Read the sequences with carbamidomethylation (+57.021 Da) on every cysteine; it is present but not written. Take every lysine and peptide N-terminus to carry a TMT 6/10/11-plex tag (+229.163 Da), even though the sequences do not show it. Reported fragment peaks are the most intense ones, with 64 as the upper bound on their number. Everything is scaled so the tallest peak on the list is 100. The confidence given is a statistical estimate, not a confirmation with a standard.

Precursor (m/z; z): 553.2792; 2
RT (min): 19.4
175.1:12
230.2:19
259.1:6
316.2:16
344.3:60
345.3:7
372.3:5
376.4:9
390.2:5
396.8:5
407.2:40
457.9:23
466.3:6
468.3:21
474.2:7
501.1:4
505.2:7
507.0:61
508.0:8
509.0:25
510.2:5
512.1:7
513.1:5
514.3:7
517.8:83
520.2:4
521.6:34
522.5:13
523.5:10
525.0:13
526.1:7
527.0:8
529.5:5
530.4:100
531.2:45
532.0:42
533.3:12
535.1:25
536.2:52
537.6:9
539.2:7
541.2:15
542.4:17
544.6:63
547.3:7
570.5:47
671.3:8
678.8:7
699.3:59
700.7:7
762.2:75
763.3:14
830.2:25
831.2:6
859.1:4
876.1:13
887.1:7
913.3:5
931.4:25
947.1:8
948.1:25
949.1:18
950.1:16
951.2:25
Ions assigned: y1 = 175.1, y3 = 407.2, y4 = 536.2, y6 = 762.2, b1 = 344.3, b3 = 570.5, b4 = 699.3, b6 = 931.4, y2-NH3 = 259.1, y3-NH3 = 390.2, b6-H2O = 913.3, a1 = 316.2, a3 = 542.4, a4 = 671.3, parent-H2O²⁺ = 544.6, y6 iso1 = 763.3
Rank 1: NPEEMTR [98%]
Precursor error: +0.2 ppm
Intensity explained: 38%
Backbone bonds with an ion: 4 of 6
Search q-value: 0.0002
Protein: Tubulin-specific chaperone D (TBCD, Q9BTW9)
Location: 766-772

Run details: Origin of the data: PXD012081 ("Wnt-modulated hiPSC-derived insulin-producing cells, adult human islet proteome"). The sample material stems from Homo sapiens. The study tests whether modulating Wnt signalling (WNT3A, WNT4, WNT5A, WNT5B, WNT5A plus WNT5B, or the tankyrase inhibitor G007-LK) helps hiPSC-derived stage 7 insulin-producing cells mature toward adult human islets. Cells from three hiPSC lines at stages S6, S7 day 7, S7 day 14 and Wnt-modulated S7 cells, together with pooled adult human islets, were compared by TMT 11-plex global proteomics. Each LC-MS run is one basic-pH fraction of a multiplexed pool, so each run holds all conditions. Sample conditions: run type: fraction series; material: hiPSC-derived pancreatic endocrine cells and adult pancreatic islets (mixed in TMT pool); extract: basic pH reversed-phase peptide fraction. The proteins had been digested by trypsin. Spectra from Orbitrap Fusion, fragmentation method CID. Fragments were measured at unit resolution, so match them within 0.5 m/z.